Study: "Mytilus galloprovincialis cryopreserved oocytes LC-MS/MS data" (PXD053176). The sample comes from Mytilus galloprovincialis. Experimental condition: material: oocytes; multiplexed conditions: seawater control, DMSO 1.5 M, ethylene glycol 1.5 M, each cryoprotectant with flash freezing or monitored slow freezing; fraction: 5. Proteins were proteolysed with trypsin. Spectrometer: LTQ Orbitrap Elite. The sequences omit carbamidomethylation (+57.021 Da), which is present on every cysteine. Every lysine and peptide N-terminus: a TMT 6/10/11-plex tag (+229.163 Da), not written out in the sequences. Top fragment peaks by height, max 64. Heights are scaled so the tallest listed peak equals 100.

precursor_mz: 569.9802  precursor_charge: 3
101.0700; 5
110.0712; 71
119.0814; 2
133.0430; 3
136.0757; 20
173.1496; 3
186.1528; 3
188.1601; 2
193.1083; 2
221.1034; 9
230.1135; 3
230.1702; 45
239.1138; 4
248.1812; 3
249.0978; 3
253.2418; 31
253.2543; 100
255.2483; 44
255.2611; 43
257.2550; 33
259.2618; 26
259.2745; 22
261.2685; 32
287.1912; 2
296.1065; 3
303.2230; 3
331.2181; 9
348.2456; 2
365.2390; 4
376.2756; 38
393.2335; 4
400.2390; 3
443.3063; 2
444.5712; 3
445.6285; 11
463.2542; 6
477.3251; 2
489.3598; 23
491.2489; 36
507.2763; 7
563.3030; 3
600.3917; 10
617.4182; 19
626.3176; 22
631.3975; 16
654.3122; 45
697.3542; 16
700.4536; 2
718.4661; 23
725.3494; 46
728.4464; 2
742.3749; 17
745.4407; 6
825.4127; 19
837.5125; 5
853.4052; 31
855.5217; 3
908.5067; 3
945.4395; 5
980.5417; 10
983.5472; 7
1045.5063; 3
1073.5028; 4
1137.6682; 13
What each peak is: 376.2756 y1 +K, 489.3598 y2 +I, 617.4182 y3 +Q, 718.4661 y4 +T, 855.5217 y5 +H, 331.2181 b1 +T, 491.2489 b2 +C, 654.3122 b3 +Y, 725.3494 b4 +A, 853.4052 b5 +Q, 600.3917 y3-17, 700.4536 y4-18, 837.5125 y5-18, 1073.5028 b7-18, 303.2230 a1, 463.2542 a2, 626.3176 a3, 697.3542 a4, 825.4127 a5, 221.1034 internal HT-18, 230.1135 internal TQ, 239.1138 internal HT, 101.0700 imm. Q, 110.0712 imm. H, 133.0430 imm. C(cam), 136.0757 imm. Y, 230.1702 whole tag
Likeliest peptide: TCYAQHTQIK
Probability correct: 99%
Calculated monoisotopic mass: 1706.9180 Da
Bond coverage: 9 of 9
Precursor neutral mass: 1706.919 Da
Stretches of unproven order: none